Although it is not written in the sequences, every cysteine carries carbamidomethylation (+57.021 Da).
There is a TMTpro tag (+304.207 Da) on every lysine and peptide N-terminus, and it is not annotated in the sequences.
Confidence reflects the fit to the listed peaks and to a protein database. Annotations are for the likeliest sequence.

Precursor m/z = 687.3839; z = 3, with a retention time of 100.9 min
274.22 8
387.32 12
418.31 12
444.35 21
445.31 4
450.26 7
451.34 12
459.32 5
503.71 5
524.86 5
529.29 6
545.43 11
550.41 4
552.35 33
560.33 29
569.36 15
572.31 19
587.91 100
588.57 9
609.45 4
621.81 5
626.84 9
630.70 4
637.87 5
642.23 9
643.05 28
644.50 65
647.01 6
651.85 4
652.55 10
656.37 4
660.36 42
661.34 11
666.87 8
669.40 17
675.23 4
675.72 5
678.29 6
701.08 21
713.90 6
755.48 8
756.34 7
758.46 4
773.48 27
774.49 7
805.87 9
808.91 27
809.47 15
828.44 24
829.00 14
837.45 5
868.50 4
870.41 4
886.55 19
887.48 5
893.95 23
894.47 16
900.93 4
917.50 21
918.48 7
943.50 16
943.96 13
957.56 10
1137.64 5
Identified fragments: 274.22 -> y2 +VR, 387.32 -> y3 +I, 444.35 -> y4 +G, 545.43 -> y5 +T, 660.36 -> y6 +D, 773.48 -> y7 +L, 886.55 -> y8 +L, 957.56 -> y9 +A, 572.31 -> y10++ +W, 418.31 -> b1 +L, 917.50 -> b6, 552.35 -> b7++ +W, 587.91 -> b8++ +A, 701.08 -> b10++ +LL, 758.46 -> b11++ +D, 808.91 -> b12++ +T, 837.45 -> b13++ +G, 893.95 -> b14++ +I, 943.50 -> b15++ +V, 755.48 -> y7-H2O, 868.50 -> y8-H2O, 644.50 -> b9++ or b3, 828.44 -> b5-H2O or b13-H2O++, 445.31 -> y4 13C, 661.34 -> y6 13C, 774.49 -> y7 13C, 887.48 -> y8 13C, 918.48 -> b6 13C
What it could be:
1) LPEDSAWALLDTGIVR - very high, 99%
Molecular formula: C87[13C]7H151N21[15N]2O28
Calculated mass: 2059.1274 Da
Bond coverage: 11 of 15
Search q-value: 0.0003
Source protein: Pigment protein (KY5_8117, A0A291QNQ0)
Location: 40-55
Observed mass: 2059.130 Da

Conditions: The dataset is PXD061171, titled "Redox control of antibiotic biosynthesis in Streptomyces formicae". Origin (species): Streptomyces formicae. Sample conditions: material: whole-cell biomass; medium: SFM agar; time: 5 days growth. Digestion was done with trypsin. These are CID spectra acquired on Orbitrap Eclipse. The fragment scans are low resolution (about ±0.5 m/z).